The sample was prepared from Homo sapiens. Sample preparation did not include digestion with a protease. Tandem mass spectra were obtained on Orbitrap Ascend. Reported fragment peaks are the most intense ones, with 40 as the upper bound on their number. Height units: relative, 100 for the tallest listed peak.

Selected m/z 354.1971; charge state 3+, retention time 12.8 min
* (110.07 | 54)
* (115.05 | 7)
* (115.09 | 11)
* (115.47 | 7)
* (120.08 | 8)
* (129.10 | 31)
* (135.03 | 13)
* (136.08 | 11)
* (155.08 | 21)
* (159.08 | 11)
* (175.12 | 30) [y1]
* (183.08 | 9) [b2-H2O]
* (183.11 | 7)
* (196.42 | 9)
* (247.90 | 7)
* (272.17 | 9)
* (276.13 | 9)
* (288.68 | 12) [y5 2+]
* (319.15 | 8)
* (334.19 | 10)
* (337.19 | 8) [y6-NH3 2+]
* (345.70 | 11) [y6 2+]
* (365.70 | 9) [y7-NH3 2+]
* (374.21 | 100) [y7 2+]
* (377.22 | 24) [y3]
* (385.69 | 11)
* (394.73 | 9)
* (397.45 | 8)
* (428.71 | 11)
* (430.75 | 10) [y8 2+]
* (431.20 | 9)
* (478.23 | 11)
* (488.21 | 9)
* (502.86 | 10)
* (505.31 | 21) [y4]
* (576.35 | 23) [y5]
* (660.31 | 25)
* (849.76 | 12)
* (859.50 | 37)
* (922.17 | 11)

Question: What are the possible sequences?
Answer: EAIGNAKTTR
Reliability: secure
Runners-up: none close

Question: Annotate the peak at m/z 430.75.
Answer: The identity of the m/z 430.75 peak is y8 2+: the last 8 residues (IGNAKTTR), charge 2+.